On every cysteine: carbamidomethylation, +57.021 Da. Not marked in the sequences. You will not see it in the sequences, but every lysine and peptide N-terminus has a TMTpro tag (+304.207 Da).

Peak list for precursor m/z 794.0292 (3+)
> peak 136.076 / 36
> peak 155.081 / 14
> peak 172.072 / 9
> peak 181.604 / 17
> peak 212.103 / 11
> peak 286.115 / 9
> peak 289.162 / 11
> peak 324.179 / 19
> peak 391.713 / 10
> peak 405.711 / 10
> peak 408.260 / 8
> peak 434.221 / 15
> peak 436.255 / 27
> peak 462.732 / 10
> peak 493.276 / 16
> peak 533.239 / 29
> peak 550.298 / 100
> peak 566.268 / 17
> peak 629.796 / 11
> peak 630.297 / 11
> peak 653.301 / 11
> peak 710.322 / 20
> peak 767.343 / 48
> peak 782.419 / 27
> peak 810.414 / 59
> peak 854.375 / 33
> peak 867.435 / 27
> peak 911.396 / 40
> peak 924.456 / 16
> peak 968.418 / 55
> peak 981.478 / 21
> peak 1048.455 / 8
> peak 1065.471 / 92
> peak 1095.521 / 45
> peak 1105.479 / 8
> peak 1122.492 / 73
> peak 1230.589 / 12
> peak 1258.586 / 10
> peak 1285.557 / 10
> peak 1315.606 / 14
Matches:
  MGGPYGGGNYGPGGSGGSGGYGGR | 99%
Mods: only the fixed ones
Precursor mass error: +1.5 ppm
Explained intensity: 88%
Bond coverage: 18 of 23
Protein match: Heterogeneous nuclear ribonucleoproteins A2/B1 (Hnrnpa2b1, O88569)
Location: 327-350
Organism: Mus musculus
Measured neutral mass: 2379.066 Da
Residues the ladder does not order: P4-Y5, G19-Y21, G22-R24
Explained peaks: b3 (550.298), y13 (1065.471), y14 (1122.492), b5 (810.414), y12 (968.418), y9 (767.343), b9 (1095.521), y11 (911.396), imm. Y (136.076), y10 (854.375), y13 2+ (533.239), b6 (867.435), b1 (436.255), a5 (782.419), b8 (981.478), y8 (710.322), y6 (566.268), b2 (493.276), b7 (924.456), int GP (155.081), b11 (1315.606), a10 (1230.589), int GGP (212.103), y3 (289.162), y7 (653.301), y15 (1285.557), b10 (1258.586), int GGGN (286.115), int GN (172.072), a1 (408.260)

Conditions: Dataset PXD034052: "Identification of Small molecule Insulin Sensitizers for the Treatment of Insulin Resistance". Organism of origin: Mus musculus. Sample details: multiplex: pooled TMTpro-16plex channels of mixed experimental conditions. The peptides result from digestion with trypsin. How were the spectra acquired? On Orbitrap Eclipse, using HCD.